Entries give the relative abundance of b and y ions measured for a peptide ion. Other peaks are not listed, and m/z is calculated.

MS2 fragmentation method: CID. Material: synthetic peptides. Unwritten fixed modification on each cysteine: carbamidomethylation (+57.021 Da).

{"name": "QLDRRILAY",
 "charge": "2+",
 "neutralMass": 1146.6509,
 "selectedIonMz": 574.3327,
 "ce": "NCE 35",
 "peak_mz": [182.081, 242.150, 253.118, 318.197, 335.193, 357.177, 366.202, 391.735, 396.248, 448.277, 479.286, 483.796, 510.303, 513.278, 635.388, 669.379, 782.463, 791.489, 906.516, 966.584, 1019.600],
 "int": [24, 7, 5, 1, 5, 3, 1, 3, 100, 9, 1, 78, 4, 2, 7, 2, 1, 7, 10, 10, 1],
 "annotation": ["y1", "b2", "y2", "y5²⁺", "b5²⁺", "b3", "y3", "b6²⁺", "y6²⁺", "b7²⁺", "y4", "b8²⁺", "y8²⁺", "b4", "y5", "b5", "b6", "y6", "y7", "b8", "y8"]}

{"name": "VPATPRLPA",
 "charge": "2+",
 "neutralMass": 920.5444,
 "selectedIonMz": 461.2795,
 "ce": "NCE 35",
 "peak_mz": [187.108, 197.128, 268.166, 277.176, 300.192, 311.687, 363.219, 368.229, 369.213, 411.745, 466.266, 553.346, 622.367, 654.393, 725.430, 735.451, 822.483, 832.504],
 "int": [4, 6, 6, 7, 3, 1, 1, 1, 10, 100, 1, 27, 3, 9, 21, 5, 2, 2],
 "annotation": ["y2", "b2", "b3", "y5²⁺", "y3", "b6²⁺", "y7²⁺", "b7²⁺", "b4", "y8²⁺", "b5", "y5", "b6", "y6", "y7", "b7", "y8", "b8"]}

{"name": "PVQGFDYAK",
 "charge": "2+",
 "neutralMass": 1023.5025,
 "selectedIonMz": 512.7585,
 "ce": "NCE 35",
 "peak_mz": [147.113, 197.128, 218.150, 248.624, 322.158, 325.187, 381.213, 382.208, 414.698, 464.232, 496.240, 529.277, 643.309, 644.304, 700.330, 807.367, 828.389, 878.404, 927.457],
 "int": [1, 31, 2, 1, 1, 27, 26, 8, 5, 5, 6, 2, 7, 24, 69, 2, 100, 5, 13],
 "annotation": ["y1", "b2", "y2", "y4²⁺", "y5²⁺", "b3", "y3", "b4", "y7²⁺", "y8²⁺", "y4", "b5", "y5", "b6", "y6", "b7", "y7", "b8", "y8"]}

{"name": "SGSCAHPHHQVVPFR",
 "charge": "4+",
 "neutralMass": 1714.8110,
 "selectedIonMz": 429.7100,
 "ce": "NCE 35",
 "peak_mz": [145.061, 175.119, 210.124, 232.093, 259.658, 278.782, 294.836, 300.613, 309.192, 322.187, 324.468, 340.523, 349.140, 367.154, 372.874, 373.221, 400.177, 419.240, 441.751, 442.239, 463.161, 465.551, 486.199, 495.582, 510.280, 514.574, 518.309, 550.228, 558.807, 599.762, 600.219, 617.377, 627.336, 649.296, 662.855, 697.272, 742.870, 745.436, 786.386, 834.331, 882.494, 971.390, 1019.553, 1116.606],
 "int": [12, 2, 9, 2, 3, 1, 1, 3, 1, 3, 2, 1, 1, 19, 37, 37, 40, 100, 16, 16, 3, 1, 14, 28, 2, 2, 36, 11, 27, 49, 49, 11, 3, 5, 5, 1, 1, 2, 1, 1, 1, 1, 1, 1],
 "annotation": ["b2", "y1", "y3²⁺", "b3", "y4²⁺", "b8³⁺", "y7³⁺", "b6²⁺", "y5²⁺", "y2", "b9³⁺", "y8³⁺", "b7²⁺", "b10³⁺", "y9³⁺", "y6²⁺", "b11³⁺", "y3", "y7²⁺", "y11³⁺", "b5", "b13³⁺", "b9²⁺", "y12³⁺", "y8²⁺", "b14³⁺", "y4", "b10²⁺", "y9²⁺", "b11²⁺", "b6", "y5", "y10²⁺", "b12²⁺", "y11²⁺", "b7", "y12²⁺", "y6", "y13²⁺", "b8", "y7", "b9", "y8", "y9"]}

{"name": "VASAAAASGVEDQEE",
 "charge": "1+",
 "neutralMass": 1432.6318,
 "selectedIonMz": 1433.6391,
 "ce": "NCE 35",
 "peak_mz": [471.256, 520.189, 542.293, 629.325, 649.231, 686.347, 748.300, 785.415, 805.321, 892.353, 914.458, 963.390, 1029.485, 1034.427, 1105.464, 1157.543, 1176.501, 1263.534, 1286.586, 1334.571],
 "int": [3, 2, 4, 3, 3, 18, 4, 36, 19, 72, 27, 48, 29, 41, 26, 49, 16, 40, 100, 5],
 "annotation": ["b6", "y4", "b7", "b8", "y5", "b9", "y6", "b10", "y7", "y8", "b11", "y9", "b12", "y10", "y11", "b13", "y12", "y13", "b14", "y14"]}

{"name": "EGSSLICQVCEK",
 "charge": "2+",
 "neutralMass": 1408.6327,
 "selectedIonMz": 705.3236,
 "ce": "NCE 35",
 "peak_mz": [274.103, 276.155, 361.135, 412.175, 436.186, 468.717, 474.219, 525.260, 535.254, 587.304, 612.292, 640.802, 663.313, 747.334, 823.344, 875.393, 936.428, 974.461, 1049.512, 1134.492, 1136.544, 1223.576, 1263.534, 1280.597],
 "int": [1, 3, 1, 1, 31, 1, 7, 2, 14, 8, 5, 1, 17, 2, 100, 2, 56, 9, 8, 4, 4, 1, 5, 1],
 "annotation": ["b3", "y2", "b4", "y6²⁺", "y3", "y7²⁺", "b5", "y8²⁺", "y4", "b6", "y10²⁺", "y11²⁺", "y5", "b7", "y6", "b8", "y7", "b9", "y8", "b10", "y9", "y10", "b11", "y11"]}

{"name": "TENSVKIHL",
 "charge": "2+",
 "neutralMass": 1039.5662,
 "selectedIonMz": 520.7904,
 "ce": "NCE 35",
 "peak_mz": [231.098, 269.161, 305.208, 330.172, 345.140, 348.724, 382.245, 405.745, 432.173, 455.243, 470.267, 510.340, 531.241, 609.408, 659.336, 696.440, 772.420, 810.483, 909.479, 939.526],
 "int": [47, 22, 1, 1, 7, 6, 14, 100, 15, 97, 15, 32, 5, 22, 3, 28, 23, 81, 6, 1],
 "annotation": ["b2", "y2", "y5²⁺", "b6²⁺", "b3", "y6²⁺", "y3", "y7²⁺", "b4", "b8²⁺", "y8²⁺", "y4", "b5", "y5", "b6", "y6", "b7", "y7", "b8", "y8"]}

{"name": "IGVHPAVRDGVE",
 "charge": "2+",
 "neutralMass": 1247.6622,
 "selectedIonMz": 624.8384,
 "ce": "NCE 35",
 "peak_mz": [247.129, 270.181, 288.169, 304.150, 373.196, 407.240, 415.753, 419.177, 421.722, 473.267, 490.251, 501.778, 504.293, 539.786, 551.312, 568.296, 575.278, 575.330, 674.347, 674.398, 745.384, 830.500, 842.437, 945.526, 979.496, 1002.548, 1078.564, 1101.616, 1135.585],
 "int": [1, 1, 1, 1, 1, 25, 1, 1, 7, 7, 28, 4, 1, 2, 30, 7, 6, 6, 6, 6, 6, 2, 100, 1, 5, 1, 1, 1, 1],
 "annotation": ["y2", "b3", "b6²⁺", "y3", "y7²⁺", "b4", "b8²⁺", "y4", "y8²⁺", "b9²⁺", "y9²⁺", "b10²⁺", "b5", "y10²⁺", "b11²⁺", "y11²⁺", "y5", "b6", "y6", "b7", "y7", "b8", "y8", "b9", "y9", "b10", "y10", "b11", "y11"]}